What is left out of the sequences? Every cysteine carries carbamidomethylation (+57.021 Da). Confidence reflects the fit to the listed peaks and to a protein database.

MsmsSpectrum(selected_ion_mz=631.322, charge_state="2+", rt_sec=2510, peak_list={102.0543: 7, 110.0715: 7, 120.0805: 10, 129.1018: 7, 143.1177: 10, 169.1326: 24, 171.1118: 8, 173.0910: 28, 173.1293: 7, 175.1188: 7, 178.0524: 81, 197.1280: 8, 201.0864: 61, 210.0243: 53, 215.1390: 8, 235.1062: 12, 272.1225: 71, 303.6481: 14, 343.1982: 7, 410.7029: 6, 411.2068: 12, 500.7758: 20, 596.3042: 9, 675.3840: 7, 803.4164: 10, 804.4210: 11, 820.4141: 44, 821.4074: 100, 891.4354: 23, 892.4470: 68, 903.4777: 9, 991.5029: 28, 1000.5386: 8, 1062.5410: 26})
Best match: AEAVAPQWFSR
Confidence: very high, 99%
Modifications: none
Chemical formula: C58H84N16O16
Calculated monoisotopic mass: 1260.6251 Da
Share of listed intensity explained: 32%
Protein match: DUF885 domain-containing protein (RAM_15115, A0A9R0NVR3)
Protein's organism: Amycolatopsis mediterranei
Neutral mass: 1260.629 Da
Order taken from the database: A1-E2, P6-S10
Assignments: [(272.1225, "b3"), (201.0864, "b2"), (820.4141, "y6"), (173.0910, "a2"), (891.4354, "y7"), (120.0805, "F immonium"), (175.1188, "y1"), (102.0543, "E immonium"), (410.7029, "y6++")]

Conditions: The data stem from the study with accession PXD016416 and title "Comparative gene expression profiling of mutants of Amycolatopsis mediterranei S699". Sample: Amycolatopsis mediterranei S699. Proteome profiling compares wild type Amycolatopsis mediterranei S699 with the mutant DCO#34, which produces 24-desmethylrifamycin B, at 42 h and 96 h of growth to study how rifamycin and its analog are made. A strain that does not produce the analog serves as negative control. Sample details: material: cells. Protease for the digest: trypsin. Measured on Q Exactive.